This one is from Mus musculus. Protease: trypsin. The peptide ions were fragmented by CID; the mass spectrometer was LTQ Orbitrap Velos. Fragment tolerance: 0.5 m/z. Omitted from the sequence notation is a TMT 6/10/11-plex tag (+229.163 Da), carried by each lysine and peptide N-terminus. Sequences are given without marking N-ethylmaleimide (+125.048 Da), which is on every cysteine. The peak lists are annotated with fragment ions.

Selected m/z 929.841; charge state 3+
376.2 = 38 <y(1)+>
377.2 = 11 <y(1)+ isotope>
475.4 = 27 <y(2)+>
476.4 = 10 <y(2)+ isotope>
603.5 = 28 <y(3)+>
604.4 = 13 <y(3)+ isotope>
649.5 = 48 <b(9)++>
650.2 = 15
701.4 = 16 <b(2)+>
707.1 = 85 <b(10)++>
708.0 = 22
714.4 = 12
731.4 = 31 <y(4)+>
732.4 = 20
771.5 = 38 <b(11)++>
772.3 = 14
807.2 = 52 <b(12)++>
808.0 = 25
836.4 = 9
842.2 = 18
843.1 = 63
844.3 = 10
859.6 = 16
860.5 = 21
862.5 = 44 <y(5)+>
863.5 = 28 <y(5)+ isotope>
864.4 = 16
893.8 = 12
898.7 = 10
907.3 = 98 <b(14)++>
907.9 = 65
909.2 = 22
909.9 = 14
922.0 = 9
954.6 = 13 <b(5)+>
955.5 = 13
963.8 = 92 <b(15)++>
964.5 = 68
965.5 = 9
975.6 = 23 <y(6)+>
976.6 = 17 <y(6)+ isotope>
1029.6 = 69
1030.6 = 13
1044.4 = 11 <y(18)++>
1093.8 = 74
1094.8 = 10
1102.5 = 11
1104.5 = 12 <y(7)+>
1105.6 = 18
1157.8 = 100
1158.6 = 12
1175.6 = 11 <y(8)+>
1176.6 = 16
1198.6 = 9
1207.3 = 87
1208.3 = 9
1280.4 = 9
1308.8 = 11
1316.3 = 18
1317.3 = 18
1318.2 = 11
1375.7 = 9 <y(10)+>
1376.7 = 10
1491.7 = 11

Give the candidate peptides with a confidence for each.
KNPGVGNGDDEAAELMQQVK 0.99